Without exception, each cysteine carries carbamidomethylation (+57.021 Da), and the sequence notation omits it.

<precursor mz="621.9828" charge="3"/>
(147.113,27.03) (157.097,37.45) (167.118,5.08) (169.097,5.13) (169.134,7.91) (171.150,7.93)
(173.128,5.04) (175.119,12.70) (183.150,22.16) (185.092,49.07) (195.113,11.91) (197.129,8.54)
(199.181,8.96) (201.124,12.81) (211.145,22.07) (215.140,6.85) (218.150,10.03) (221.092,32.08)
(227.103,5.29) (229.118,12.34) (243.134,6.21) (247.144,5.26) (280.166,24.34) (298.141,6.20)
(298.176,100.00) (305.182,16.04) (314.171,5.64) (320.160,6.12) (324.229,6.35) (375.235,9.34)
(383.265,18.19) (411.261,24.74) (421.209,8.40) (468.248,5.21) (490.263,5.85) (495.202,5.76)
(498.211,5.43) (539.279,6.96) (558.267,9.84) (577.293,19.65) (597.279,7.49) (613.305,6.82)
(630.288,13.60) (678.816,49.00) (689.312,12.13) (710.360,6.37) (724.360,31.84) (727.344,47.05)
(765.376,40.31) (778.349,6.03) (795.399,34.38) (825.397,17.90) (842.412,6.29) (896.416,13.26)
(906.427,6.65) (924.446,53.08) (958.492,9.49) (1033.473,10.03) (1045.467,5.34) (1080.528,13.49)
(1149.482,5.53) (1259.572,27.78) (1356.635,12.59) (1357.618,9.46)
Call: SPLLPPPEHMPEAYSAK
Reliability: secure, 99%
PTMs: none | Molecular formula: C85H130N20O25S | Intensity explained: 63% | Cleavages seen: 13 of 16 | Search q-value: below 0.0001 | From protein: Dihydropyrimidine dehydrogenase [NADP(+)] (Dpyd, O89000) | Residues: 173-189 | Measured neutral mass: 1862.927 Da | Residues the ladder does not order: S1-P2, P7-E8, P11-E12
Fragment assignments:
y1	147.11
a2	157.10
int PP-CO	167.12
int PL-CO	183.15
b2	185.09
int PP	195.11
y2-NH3	201.12
int PL	211.15
y2	218.15
int PE	227.10
b3-H2O	280.17
int PEA	298.14
b3	298.18
y3	305.18
int PLL	324.23
a4	383.27
b4	411.26
int PPPE	421.21
y4	468.25
int PEHM	495.20
y5	539.28
int PPPEH	558.27
y11^2+	630.29
y12^2+	678.82
int PPPEHM	689.31
y13^2+	727.34
y7	765.38
y8	896.42
y9	1033.47
y11	1259.57
y12	1356.64

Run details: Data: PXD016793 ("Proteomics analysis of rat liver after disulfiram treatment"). Species: Rattus norvegicus. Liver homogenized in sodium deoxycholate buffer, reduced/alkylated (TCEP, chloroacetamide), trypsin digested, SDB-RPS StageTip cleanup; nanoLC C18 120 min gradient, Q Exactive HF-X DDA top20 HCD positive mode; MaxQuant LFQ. The sample: strain: Sprague-Dawley; material: liver; treatment: none (standard diet alone); dose: 0 mg/kg body weight; medium: standard diet; time: 12 weeks. Digestion of the proteins employed trypsin. Ion dissociation was performed by HCD.